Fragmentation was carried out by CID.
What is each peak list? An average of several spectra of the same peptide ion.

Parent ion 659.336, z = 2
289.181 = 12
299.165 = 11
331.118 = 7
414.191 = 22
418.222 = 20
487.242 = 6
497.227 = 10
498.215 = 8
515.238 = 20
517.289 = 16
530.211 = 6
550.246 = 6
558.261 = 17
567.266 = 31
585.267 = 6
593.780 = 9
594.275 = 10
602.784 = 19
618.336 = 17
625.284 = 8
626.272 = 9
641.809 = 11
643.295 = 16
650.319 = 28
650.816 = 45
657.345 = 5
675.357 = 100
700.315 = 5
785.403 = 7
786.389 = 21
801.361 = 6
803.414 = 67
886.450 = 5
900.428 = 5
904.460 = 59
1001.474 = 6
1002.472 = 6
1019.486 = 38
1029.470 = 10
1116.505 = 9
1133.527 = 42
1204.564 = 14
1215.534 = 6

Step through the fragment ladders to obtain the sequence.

Precursor m/z 659.336 at 2+ works out to 1316.657 Da neutral mass.

y series, read from the C-terminus, beginning at water plus a proton (19.018):
y 289.181: +270.163 = possibly N + R (order not shown)
y 418.222: +129.041 = E
y 517.289: +99.067 = V
y 618.336: +101.047 = T
y 675.357: +57.021 = G
y 803.414: +128.057 = Q
y 904.460: +101.046 = T
y 1019.486: +115.026 = D
y 1133.527: +114.041 = N
y 1204.564: +71.037 = A
Step from the last y ion to MH+: 113.10 = L/I

b-ion series, N-terminus onward, starting at 1.007 (a proton):
b 299.165: +298.158 = a gap that this step does not resolve
b 414.191: +115.026 = D
b 515.238: +101.047 = T
b 643.295: +128.057 = Q
b 700.315: +57.020 = G
b 801.361: +101.046 = T
b 900.428: +99.067 = V
b 1029.470: +129.042 = E
How far from the last b ion to MH+ minus water? 270.18 = a gap that this step does not resolve

Putting the steps together: LANDTQGTVE(270.163 Da). This is not a full sequence. L stands for leucine or isoleucine, which have the same mass.

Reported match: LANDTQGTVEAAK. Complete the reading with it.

- AAK: calculated 270.169, observed 270.163
Calculated mass 1316.657 Da; observed 1316.657 Da.

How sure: confident, 99%
Assigned peaks:
* 289.181 = y3
* 299.165 = b3
* 331.118 = int. NDT
* 414.191 = b4
* 418.222 = y4
* 487.242 = a5
* 497.227 = b5-H2O
* 498.215 = b5-NH3
* 515.238 = b5
* 517.289 = y5
* 558.261 = y11-H2O 2+
* 567.266 = y11 2+
* 593.780 = y12-H2O 2+
* 594.275 = y12-NH3 2+
* 602.784 = y12 2+
* 618.336 = y6
* 625.284 = b6-H2O
* 626.272 = b6-NH3
* 643.295 = b6
* 650.319 = prec-H2O 2+
* 650.816 = prec-NH3 2+
* 657.345 = y7-H2O
* 675.357 = y7
* 700.315 = b7
* 785.403 = y8-H2O
* 786.389 = y8-NH3
* 801.361 = b8
* 803.414 = y8
* 886.450 = y9-H2O
* 900.428 = b9
* 904.460 = y9
* 1001.474 = y10-H2O
* 1002.472 = y10-H2O isotope
* 1019.486 = y10
* 1029.470 = b10
* 1116.505 = y11-NH3
* 1133.527 = y11
* 1204.564 = y12